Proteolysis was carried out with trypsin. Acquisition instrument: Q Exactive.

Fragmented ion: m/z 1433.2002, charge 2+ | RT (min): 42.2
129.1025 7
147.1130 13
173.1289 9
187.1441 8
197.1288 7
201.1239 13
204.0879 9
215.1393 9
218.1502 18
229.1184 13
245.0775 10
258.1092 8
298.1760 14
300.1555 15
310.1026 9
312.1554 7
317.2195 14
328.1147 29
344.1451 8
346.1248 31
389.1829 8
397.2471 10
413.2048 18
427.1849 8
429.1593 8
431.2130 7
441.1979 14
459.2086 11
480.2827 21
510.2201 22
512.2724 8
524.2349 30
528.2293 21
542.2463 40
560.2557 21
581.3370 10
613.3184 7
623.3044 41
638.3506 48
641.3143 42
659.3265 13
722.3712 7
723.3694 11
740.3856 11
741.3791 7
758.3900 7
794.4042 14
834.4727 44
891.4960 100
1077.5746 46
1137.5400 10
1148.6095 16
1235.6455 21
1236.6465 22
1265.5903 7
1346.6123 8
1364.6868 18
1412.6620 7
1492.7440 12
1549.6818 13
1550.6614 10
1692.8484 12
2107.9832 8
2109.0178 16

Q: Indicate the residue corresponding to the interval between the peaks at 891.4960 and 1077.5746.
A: The residue mass of tryptophan (W) is 186.0793, which matches the gap of 186.0786.

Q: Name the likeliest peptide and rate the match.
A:
1) EDTITVVGGSNTAQQESAWGPVGTYVAK (prob. 99%)

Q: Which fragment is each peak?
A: 129.1025 y1-18, 147.1130 y1, 187.1441 int. TI-28, 197.1288 int. PV, 201.1239 y2-17, 215.1393 int. TI, 218.1502 y2, 245.0775 b2, 258.1092 int. QE, 317.2195 y3, 328.1147 b3-18, 346.1248 b3, 431.2130 a4, 441.1979 b4-18, 459.2086 b4, 480.2827 y4, 542.2463 b5-18, 560.2557 b5, 638.3506 y6, 641.3143 b6-18, 659.3265 b6, 740.3856 b7-18, 758.3900 b7, 834.4727 y8, 891.4960 y9, 1077.5746 y10, 1148.6095 y11, 1235.6455 y12, 1236.6465 y12+i, 1364.6868 y13, 1492.7440 y14

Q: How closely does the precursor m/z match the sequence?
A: From the calculated m/z, 1433.1987, an error of +1.1 ppm follows.

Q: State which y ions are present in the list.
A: y1, y2, y3, y4, y6, y8, y9, y10, y11, y12, y13 and y14.

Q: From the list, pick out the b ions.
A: b2, b3, b4, b5, b6 and b7.